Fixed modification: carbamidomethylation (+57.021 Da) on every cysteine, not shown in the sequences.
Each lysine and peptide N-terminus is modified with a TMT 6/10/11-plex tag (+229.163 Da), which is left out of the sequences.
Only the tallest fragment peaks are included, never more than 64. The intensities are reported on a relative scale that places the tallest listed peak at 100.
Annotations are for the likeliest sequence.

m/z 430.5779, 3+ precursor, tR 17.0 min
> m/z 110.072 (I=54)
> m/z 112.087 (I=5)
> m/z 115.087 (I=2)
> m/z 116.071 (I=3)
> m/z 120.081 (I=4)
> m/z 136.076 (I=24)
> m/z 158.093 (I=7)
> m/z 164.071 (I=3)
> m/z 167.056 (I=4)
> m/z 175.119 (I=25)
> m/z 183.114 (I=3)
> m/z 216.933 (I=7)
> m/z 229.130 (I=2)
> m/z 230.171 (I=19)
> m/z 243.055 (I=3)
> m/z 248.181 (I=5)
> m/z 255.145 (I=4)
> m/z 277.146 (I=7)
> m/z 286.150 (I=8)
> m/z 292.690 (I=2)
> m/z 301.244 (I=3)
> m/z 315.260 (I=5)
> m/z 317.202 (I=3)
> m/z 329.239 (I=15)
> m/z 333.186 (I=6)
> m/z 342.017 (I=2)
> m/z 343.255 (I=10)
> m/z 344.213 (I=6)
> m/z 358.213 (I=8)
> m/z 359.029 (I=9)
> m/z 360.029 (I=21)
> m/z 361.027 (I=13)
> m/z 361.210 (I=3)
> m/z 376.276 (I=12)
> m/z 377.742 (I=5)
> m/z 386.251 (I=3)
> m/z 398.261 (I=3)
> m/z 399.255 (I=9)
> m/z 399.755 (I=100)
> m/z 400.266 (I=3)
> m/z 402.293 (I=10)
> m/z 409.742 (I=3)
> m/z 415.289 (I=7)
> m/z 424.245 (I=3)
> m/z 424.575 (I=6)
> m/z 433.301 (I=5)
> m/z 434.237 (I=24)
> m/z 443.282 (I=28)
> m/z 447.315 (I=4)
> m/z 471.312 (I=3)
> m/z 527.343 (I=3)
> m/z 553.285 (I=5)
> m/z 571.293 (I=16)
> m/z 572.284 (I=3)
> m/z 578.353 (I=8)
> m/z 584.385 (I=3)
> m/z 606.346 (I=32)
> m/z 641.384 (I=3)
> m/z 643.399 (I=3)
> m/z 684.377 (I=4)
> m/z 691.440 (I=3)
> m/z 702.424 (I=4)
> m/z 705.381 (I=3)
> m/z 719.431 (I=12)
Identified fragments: 175.119: y1, 333.186: y3, 434.237: y4, 571.293: y5, 286.150: y5 2+, 684.377: y6, 344.213: b2, 443.282: b3, 606.346: b4, 719.431: b5, 158.093: y1-NH3, 229.130: y2-NH3, 553.285: y5-H2O, 277.146: y5-H2O 2+, 415.289: a3, 578.353: a4, 424.575: precursor-H2O 3+, 110.072: Imm-H, 112.087: Imm-R-NH3, 136.076: Imm-Y, 230.171: cleaved tag
Candidates:
* GGVYLHTSAR (firm)
PTMs: only the fixed ones; Formula: C54[13C]4H93N16[15N]O16; Error: +2.2 ppm; Explained intensity: 49%; Bonds covered: 7 of 9; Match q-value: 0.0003; Source protein: TBC1 domain family member 17 (Tbc1d17, A6JAS9); Position in protein: 13-22; Organism: Rattus norvegicus; Stretches of unproven order: G1-G2, S8-A9

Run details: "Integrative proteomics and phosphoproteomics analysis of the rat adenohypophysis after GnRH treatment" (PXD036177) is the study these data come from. Sample from Rattus norvegicus. Sample details: material: adenohypophysis; multiplexed conditions: negative control and GnRH (gonadorelin) treated. Digest: trypsin. Acquired on Q Exactive HF with HCD.